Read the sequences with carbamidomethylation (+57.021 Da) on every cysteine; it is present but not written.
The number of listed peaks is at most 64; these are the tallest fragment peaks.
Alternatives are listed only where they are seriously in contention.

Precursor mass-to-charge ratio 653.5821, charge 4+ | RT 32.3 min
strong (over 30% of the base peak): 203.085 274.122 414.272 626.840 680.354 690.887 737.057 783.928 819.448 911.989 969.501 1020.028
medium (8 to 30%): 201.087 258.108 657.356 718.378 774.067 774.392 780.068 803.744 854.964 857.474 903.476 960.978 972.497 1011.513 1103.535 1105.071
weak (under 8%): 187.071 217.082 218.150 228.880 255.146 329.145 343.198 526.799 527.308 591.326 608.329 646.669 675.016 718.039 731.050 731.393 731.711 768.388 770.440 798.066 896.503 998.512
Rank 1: MAAEGLTDNAAWKAERPGQQTIPR, probability 99%
PTMs: none
Formula: C111H179N35O36S
Error: +0.8 ppm
Share of listed intensity explained: 78%
Backbone bonds with an ion: 15 of 23
Protein: Histidine--tRNA ligase (hisS, Q9A2P3)
Residues: 459-482
Species: Caulobacter vibrioides
Neutral mass: 2610.299 Da
Order taken from the database: M1-A2, P17-R24
Fragment assignments: 187.071 int. EG; 201.087 int. AE; 203.085 b(2); 217.082 int. TD; 255.146 y(2)-NH3; 258.108 int. AEG; 274.122 b(3); 329.145 int. AAEG; 343.198 int. QTI; 526.799 y(9)++; 591.326 y(10)++; 608.329 y(16)+++; 626.840 y(11)++; 646.669 y(17)+++; 680.354 y(18)+++; 690.887 y(12)++; 718.039 y(19)+++; 718.378 y(19)+++ M+1; 737.057 y(20)+++; 780.068 y(21)+++; 783.928 y(13)++; 803.744 y(22)+++; 819.448 y(14)++; 854.964 y(15)++; 896.503 y(8); 903.476 y(16)-NH3++; 911.989 y(16)++; 960.978 y(17)-NH3++; 969.501 y(17)++; 1011.513 y(18)-NH3++; 1020.028 y(18)++; 1105.071 y(20)++
Probable co-eluting peptide: MAMDSLQDPVAK, 2+, precursor 653.31. Ions: 218.150 y(2); 414.272 y(4); 657.356 y(6); 770.440 y(7); 857.474 y(8); 972.497 y(9); 1103.535 y(10)

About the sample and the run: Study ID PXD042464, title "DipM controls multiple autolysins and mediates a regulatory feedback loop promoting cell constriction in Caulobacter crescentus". This sample is of Caulobacter vibrioides origin. Digestion enzyme: trypsin. The instrument in this experiment was Q Exactive Plus; ions were fragmented by HCD.